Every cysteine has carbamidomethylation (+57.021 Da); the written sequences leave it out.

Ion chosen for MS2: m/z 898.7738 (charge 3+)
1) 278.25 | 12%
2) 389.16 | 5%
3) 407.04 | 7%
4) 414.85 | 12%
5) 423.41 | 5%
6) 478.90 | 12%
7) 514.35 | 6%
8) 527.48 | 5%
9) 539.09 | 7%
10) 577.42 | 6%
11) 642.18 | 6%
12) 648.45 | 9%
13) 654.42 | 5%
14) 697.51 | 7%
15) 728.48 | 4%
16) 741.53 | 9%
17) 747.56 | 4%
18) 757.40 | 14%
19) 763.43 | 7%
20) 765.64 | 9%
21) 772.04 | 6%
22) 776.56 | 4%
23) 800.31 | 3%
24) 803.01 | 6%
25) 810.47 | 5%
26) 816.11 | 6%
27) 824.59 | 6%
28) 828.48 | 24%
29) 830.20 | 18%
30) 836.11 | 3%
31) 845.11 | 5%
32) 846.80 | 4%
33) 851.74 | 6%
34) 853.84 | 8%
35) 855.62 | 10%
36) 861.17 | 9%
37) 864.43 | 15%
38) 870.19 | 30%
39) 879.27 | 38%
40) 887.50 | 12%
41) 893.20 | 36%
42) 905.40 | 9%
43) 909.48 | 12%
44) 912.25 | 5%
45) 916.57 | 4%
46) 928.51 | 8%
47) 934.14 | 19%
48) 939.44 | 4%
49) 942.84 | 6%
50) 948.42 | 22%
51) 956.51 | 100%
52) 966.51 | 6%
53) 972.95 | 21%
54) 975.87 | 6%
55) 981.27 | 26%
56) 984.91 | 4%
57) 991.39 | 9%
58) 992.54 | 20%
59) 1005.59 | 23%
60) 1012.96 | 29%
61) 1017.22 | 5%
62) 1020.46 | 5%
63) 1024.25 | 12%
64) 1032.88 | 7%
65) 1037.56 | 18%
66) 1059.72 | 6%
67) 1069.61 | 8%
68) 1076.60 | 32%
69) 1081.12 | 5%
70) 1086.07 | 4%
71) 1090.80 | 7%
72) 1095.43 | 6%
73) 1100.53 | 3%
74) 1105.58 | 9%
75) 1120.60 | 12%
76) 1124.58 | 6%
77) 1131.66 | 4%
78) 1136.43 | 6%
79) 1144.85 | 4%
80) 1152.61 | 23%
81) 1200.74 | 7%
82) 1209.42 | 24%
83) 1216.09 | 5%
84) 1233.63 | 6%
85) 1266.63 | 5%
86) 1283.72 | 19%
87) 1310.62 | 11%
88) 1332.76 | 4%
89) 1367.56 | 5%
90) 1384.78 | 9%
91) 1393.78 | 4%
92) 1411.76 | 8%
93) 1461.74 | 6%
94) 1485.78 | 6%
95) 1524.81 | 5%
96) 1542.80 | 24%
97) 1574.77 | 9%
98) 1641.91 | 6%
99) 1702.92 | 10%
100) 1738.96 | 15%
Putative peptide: LREDENAQPVGTTYQKTDAAVEMK
Est. probability: 0.99
Not ruled out: n/a
Chemical formula: C113H184N32O42S
Calculated monoisotopic mass: 2693.2967 Da
Error: +1.1 ppm
Backbone bonds with an ion: 17 of 23
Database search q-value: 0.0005
Organism: Pogona vitticeps
Residues whose order the peaks leave open: L1-D4, E5-N6, A20-V21, M23-K24
Fragment annotation: {"y2 +MK": 278.25, "y5 +AVE": 577.42, "y6 +A": 648.45, "y7 +D": 763.43, "y8 +T": 864.43, "y9 +K": 992.54, "y10 +Q": 1120.60, "y11 +Y": 1283.72, "y12 +T": 1384.78, "y13 +T": 1485.78, "y14 +G": 1542.80, "y14++": 772.04, "y15 +V": 1641.91, "y16 +P": 1738.96, "y16++": 870.19, "y17++ +Q": 934.14, "b4": 514.35, "b6 +EN": 757.40, "b7 +A": 828.48, "b7++": 414.85, "b8 +Q": 956.51, "b8++": 478.90, "b9++ +P": 527.48, "b10 +V": 1152.61, "b12 +GT": 1310.62, "b13 +T": 1411.76, "b14 +Y": 1574.77, "b15 +Q": 1702.92, "b17++ +KT": 966.51, "b18++ +D": 1024.25, "b19++ +A": 1059.72, "b21++ +AV": 1144.85, "b22++ +E": 1209.42, "y3-H2O": 389.16, "y11-NH3": 1266.63, "y14-H2O": 1524.81, "b7-H2O": 810.47, "b8-NH3": 939.44, "b13-H2O": 1393.78, "b20-H2O++": 1086.07, "a8": 928.51, "a10": 1124.58, "y16-H2O++ or y23+++": 861.17, "precursor-H2O+++": 893.20}

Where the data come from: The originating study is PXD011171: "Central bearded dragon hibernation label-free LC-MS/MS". Derived from Pogona vitticeps. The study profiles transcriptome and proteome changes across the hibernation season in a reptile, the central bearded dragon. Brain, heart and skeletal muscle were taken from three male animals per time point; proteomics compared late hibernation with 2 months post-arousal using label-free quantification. Digestion enzyme: trypsin. For these measurements the instrument was Orbitrap Fusion Lumos. Fragment tolerance: 0.5 m/z.